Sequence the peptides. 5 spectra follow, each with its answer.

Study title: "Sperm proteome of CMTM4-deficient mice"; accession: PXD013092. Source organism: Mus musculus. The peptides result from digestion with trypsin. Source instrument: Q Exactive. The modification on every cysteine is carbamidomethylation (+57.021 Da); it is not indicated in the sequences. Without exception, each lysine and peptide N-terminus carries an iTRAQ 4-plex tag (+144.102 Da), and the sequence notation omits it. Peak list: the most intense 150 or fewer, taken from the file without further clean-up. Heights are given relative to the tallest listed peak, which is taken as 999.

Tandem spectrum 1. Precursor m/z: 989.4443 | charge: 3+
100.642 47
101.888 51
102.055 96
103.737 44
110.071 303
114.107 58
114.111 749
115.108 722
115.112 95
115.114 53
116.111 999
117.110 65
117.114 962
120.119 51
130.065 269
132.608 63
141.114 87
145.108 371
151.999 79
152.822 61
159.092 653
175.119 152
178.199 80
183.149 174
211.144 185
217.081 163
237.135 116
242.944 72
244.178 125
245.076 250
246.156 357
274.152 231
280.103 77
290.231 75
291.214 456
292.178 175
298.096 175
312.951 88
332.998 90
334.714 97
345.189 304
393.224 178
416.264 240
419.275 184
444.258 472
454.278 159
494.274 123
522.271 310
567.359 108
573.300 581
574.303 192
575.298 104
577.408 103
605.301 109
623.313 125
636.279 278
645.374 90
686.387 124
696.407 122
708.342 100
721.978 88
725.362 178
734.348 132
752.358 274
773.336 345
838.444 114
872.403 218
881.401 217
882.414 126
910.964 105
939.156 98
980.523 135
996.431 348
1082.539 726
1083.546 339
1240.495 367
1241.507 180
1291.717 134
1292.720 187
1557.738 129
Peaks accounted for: 175.119 (y1 +R), 246.156 (y2 +A), 636.279 (y5 +CTE), 773.336 (y6 +H), 872.403 (y7 +V), 1082.539 (y9 +PL), 292.178 (b1 +F), 393.224 (b2 +T), 522.271 (b3 +E), 623.313 (b4 +T), 752.358 (b5 +E), 881.401 (b6 +E), 996.431 (b7 +D), 1240.495 (b9 +ED), 605.301 (b4-H2O), 734.348 (b5-H2O), 494.274 (a3), 183.149 (int(LP-CO)), 211.144 (int(LP)), 217.081 (int(TD)), 237.135 (int(VH)), 245.076 (int(ED)), 298.096 (int(HC)), 102.055 (imm E), 110.071 (imm H), 159.092 (imm W), 145.108 (intact tag), 114.107 (reporter), 114.111 (reporter), 115.108 (reporter), 115.112 (reporter), 115.114 (reporter), 116.111 (reporter), 117.110 (reporter), 117.114 (reporter), 1083.546 (y9 13C), 1241.507 (b9 13C)
Proposed peptide: FTETEEDEDWTDELPLVHCTEAR - 0.99

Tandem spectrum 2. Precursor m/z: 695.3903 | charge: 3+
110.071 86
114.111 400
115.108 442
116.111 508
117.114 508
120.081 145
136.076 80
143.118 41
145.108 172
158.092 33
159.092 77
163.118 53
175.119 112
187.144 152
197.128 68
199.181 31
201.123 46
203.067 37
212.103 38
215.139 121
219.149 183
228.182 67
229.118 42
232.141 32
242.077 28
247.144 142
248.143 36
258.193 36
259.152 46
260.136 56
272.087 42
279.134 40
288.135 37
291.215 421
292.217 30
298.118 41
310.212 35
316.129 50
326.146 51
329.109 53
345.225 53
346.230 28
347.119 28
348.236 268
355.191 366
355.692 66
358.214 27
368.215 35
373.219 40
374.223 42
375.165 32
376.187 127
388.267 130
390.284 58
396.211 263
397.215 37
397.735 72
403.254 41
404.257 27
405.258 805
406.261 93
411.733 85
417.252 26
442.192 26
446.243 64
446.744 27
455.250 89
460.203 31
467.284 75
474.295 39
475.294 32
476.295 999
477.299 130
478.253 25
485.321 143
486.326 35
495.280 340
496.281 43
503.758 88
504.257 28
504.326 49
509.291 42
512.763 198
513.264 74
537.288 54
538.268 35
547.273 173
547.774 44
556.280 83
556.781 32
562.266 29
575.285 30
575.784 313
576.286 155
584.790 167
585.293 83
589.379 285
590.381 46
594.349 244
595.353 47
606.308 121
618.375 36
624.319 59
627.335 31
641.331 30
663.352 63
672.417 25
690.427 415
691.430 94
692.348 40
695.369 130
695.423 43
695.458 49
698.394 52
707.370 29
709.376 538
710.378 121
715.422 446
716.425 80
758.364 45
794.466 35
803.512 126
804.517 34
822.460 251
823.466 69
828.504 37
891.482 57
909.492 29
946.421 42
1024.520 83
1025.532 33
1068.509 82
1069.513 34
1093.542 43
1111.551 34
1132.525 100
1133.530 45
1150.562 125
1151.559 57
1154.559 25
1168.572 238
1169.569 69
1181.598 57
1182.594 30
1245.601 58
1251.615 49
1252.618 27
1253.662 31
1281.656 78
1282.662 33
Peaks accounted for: 291.215 (y1 +K), 348.236 (y2 +G), 405.258 (y3 +G), 476.295 (y4 +A), 589.379 (y5 +I), 690.427 (y6 +T), 803.512 (y7 +I), 259.152 (b1 +N), 396.211 (b2 +H), 495.280 (b3 +V), 248.143 (b3++), 594.349 (b4 +V), 709.376 (b5 +D), 355.191 (b5++), 822.460 (b6 +I), 411.733 (b6++), 909.492 (b7 +S), 455.250 (b7++), 1024.520 (b8 +D), 512.763 (b8++), 1111.551 (b9 +S), 556.280 (b9++), 1168.572 (b10 +G), 584.790 (b10++), 1281.656 (b11 +L), 641.331 (b11++), 672.417 (y6-H2O), 478.253 (b3-NH3), 692.348 (b5-NH3), 891.482 (b7-H2O), 446.243 (b7-H2O++), 503.758 (b8-H2O++), 1093.542 (b9-H2O), 547.273 (b9-H2O++), 1150.562 (b10-H2O), 575.784 (b10-H2O++), 368.215 (a2), 467.284 (a3), 794.466 (a6), 1253.662 (a11), 187.144 (int(IT-CO)), 197.128 (int(IT-H2O)), 201.123 (int(IS)), 203.067 (int(SD)), 215.139 (int(IT)), 229.118 (int(DI)), 347.119 (int(SDSG)), 110.071 (imm H), 145.108 (intact tag), 114.111 (reporter), 115.108 (reporter), 116.111 (reporter), 117.114 (reporter), 292.217 (y1 13C), 355.692 (b5++ 13C), 397.215 (b2 13C), 406.261 (y3 13C), 446.744 (b7-H2O++ 13C), 477.299 (y4 13C), 496.281 (b3 13C), 504.257 (b8-H2O++ 13C), 513.264 (b8++ 13C), 547.774 (b9-H2O++ 13C), 556.781 (b9++ 13C), 576.286 (b10-H2O++ 13C), 585.293 (b10++ 13C), 590.381 (y5 13C), 595.353 (b4 13C), 691.430 (y6 13C), 710.378 (b5 13C), 804.517 (y7 13C), 823.466 (b6 13C), 1025.532 (b8 13C), 1151.559 (b10-H2O 13C), 1169.569 (b10 13C), 1282.662 (b11 13C)
Proposed peptide: NHVVDISDSGLITIAGGK - 0.99

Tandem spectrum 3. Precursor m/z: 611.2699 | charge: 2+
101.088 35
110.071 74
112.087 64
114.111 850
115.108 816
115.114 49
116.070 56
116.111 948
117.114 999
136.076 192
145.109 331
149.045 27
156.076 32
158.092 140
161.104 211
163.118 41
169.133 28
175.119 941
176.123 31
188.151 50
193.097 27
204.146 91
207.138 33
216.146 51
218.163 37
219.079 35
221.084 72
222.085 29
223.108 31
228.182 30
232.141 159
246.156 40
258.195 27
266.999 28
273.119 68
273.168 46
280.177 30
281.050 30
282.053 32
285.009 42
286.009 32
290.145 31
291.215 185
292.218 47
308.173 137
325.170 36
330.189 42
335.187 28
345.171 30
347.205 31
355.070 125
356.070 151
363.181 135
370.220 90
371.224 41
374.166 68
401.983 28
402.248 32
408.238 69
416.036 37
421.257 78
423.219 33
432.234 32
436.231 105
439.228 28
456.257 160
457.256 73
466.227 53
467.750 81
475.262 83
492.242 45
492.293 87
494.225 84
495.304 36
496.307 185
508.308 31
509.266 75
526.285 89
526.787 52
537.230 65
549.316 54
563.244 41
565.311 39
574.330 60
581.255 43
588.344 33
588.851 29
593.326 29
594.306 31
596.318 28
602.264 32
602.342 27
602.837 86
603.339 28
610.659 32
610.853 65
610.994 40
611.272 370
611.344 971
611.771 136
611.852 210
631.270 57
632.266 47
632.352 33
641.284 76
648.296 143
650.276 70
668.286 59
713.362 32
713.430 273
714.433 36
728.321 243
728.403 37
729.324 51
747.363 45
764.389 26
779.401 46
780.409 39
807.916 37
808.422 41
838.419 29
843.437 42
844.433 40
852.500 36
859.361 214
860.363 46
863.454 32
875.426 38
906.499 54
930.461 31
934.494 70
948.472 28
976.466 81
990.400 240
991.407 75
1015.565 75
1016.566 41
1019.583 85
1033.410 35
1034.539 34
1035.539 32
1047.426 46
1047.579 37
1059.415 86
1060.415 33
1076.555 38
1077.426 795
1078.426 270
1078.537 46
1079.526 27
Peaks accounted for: 175.119 (y1 +R), 290.145 (y2 +D), 641.284 (y5 +SYT), 728.321 (y6 +S), 859.361 (y7 +M), 990.400 (y8 +M), 232.141 (b1 +S), 363.181 (b2 +M), 494.225 (b3 +M), 581.255 (b4 +S), 668.286 (b5 +S), 1047.426 (b8 +YTD), 158.092 (y1-NH3), 273.119 (y2-NH3), 374.166 (y3-NH3), 537.230 (y4-NH3), 345.171 (b2-H2O), 563.244 (b4-H2O), 650.276 (b5-H2O), 204.146 (a1), 335.187 (a2), 466.227 (a3), 602.264 (precursor-H2O++), 611.272 (precursor++), 112.087 (imm R-NH3), 136.076 (imm Y), 145.109 (intact tag), 114.111 (reporter), 115.108 (reporter), 115.114 (reporter), 116.111 (reporter), 117.114 (reporter), 176.123 (y1 13C), 611.771 (precursor++ 13C), 729.324 (y6 13C), 860.363 (y7 13C), 991.407 (y8 13C)
Proposed peptide: SMMSSYTDR - 0.99

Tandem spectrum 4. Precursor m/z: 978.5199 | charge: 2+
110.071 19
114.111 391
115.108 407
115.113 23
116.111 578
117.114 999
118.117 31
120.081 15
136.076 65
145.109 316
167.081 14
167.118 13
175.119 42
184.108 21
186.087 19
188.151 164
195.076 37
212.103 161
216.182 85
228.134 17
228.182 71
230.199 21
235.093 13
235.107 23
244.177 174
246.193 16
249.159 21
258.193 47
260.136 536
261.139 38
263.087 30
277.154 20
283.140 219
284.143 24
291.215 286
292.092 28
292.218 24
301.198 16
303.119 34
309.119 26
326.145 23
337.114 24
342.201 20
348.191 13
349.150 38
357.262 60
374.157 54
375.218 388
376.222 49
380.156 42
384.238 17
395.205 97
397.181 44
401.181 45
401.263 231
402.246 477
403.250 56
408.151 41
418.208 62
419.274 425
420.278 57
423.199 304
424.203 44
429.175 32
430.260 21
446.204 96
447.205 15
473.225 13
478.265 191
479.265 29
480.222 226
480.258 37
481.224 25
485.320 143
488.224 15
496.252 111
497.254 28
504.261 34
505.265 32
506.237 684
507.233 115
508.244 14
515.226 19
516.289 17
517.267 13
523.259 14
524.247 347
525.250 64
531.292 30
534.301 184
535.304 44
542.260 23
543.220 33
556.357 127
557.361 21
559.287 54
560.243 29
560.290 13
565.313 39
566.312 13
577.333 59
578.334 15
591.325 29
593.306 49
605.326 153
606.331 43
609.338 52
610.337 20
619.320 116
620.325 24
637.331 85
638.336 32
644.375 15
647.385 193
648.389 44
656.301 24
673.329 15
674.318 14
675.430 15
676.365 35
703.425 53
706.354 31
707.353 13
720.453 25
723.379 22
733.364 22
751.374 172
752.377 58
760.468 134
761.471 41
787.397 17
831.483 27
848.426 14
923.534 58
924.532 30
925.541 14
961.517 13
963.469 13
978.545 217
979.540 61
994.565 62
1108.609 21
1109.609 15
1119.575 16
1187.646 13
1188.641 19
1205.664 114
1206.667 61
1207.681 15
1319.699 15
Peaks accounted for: 291.215 (y1 +K), 419.274 (y2 +Q), 534.301 (y3 +D), 647.385 (y4 +L), 760.468 (y5 +L), 923.534 (y6 +Y), 994.565 (y7 +A), 1108.609 (y8 +N), 1205.664 (y9 +P), 1319.699 (y10 +N), 260.136 (b1 +D), 423.199 (b2 +Y), 524.247 (b3 +T), 637.331 (b4 +I), 751.374 (b5 +N), 848.426 (b6 +P), 401.263 (y2-H2O), 402.246 (y2-NH3), 516.289 (y3-H2O), 1187.646 (y9-H2O), 1188.641 (y9-NH3), 506.237 (b3-H2O), 619.320 (b4-H2O), 733.364 (b5-H2O), 395.205 (a2), 496.252 (a3), 609.338 (a4), 723.379 (a5), 184.108 (int(NP-CO)), 186.087 (int(NA)), 212.103 (int(NP)), 228.134 (int(IN)), 235.107 (int(AY)), 249.159 (int(YL-CO)), 277.154 (int(YL)), 283.140 (int(PNA)), 326.145 (int(NPN)), 342.201 (int(LLD)), 348.191 (int(AYL)), 349.150 (int(NAY)), 397.181 (int(NPNA)), 446.204 (int(PNAY)), 505.265 (int(YLLD)), 559.287 (int(PNAYL)), 136.076 (imm Y), 145.109 (intact tag), 114.111 (reporter), 115.108 (reporter), 115.113 (reporter), 116.111 (reporter), 117.114 (reporter), 118.117 (reporter 13C), 261.139 (b1 13C), 284.143 (int(PNA) 13C), 292.218 (y1 13C), 403.250 (y2-NH3 13C), 420.278 (y2 13C), 424.203 (b2 13C), 447.205 (int(PNAY) 13C), 497.254 (a3 13C), 525.250 (b3 13C), 535.304 (y3 13C), 560.290 (int(PNAYL) 13C), 610.337 (a4 13C), 620.325 (b4-H2O 13C), 638.336 (b4 13C), 648.389 (y4 13C), 752.377 (b5 13C), 761.471 (y5 13C), 924.532 (y6 13C), 925.541 (y6 13C2), 1109.609 (y8 13C), 1206.667 (y9 13C)
Proposed peptide: DYTINPNAYLLDQK - 0.99

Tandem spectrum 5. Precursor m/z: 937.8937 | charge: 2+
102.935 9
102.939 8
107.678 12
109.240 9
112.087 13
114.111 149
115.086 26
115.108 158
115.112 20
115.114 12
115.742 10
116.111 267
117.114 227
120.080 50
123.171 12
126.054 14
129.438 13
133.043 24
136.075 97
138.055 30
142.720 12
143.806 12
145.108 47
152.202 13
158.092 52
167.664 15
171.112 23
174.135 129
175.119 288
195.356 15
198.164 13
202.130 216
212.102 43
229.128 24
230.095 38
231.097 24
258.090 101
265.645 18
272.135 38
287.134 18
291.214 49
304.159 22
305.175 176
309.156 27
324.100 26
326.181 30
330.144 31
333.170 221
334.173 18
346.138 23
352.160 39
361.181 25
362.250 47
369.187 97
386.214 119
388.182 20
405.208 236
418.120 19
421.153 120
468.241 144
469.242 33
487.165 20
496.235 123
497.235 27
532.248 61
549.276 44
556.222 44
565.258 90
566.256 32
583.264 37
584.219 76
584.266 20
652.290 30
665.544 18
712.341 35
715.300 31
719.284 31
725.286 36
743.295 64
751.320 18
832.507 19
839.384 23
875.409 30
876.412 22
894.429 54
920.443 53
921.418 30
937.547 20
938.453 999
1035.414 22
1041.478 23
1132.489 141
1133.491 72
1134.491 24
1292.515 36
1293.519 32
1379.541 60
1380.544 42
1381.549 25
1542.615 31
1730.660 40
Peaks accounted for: 175.119 (y1 +R), 386.214 (y3 +PN), 549.276 (y4 +Y), 712.341 (y5 +Y), 875.409 (y6 +Y), 1132.489 (y8 +PC), 1292.515 (y9 +C), 1379.541 (y10 +S), 1542.615 (y11 +Y), 202.130 (b1 +G), 333.170 (b2 +M), 496.235 (b3 +Y), 583.264 (b4 +S), 743.295 (b5 +C), 158.092 (y1-NH3), 272.135 (y2-NH3), 369.187 (y3-NH3), 532.248 (y4-NH3), 565.258 (b4-H2O), 725.286 (b5-H2O), 174.135 (a1), 305.175 (a2), 468.241 (a3), 715.300 (a5), 212.102 (int(PN)), 230.095 (int(CP-CO)), 258.090 (int(CP)), 324.100 (int(CY)), 418.120 (int(CPC)), 421.153 (int(PCY)), 487.165 (int(CYY)), 584.219 (int(PCYY)), 112.087 (imm R-NH3), 133.043 (imm C(cam)), 136.075 (imm Y), 145.108 (intact tag), 114.111 (reporter), 115.108 (reporter), 115.112 (reporter), 115.114 (reporter), 116.111 (reporter), 117.114 (reporter), 334.173 (b2 13C), 469.242 (a3 13C), 497.235 (b3 13C), 566.256 (b4-H2O 13C), 584.266 (b4 13C), 876.412 (y6 13C), 1133.491 (y8 13C), 1134.491 (y8 13C2), 1293.519 (y9 13C), 1380.544 (y10 13C), 1381.549 (y10 13C2)
Proposed peptide: GMYSCPCYYYPNR - 0.99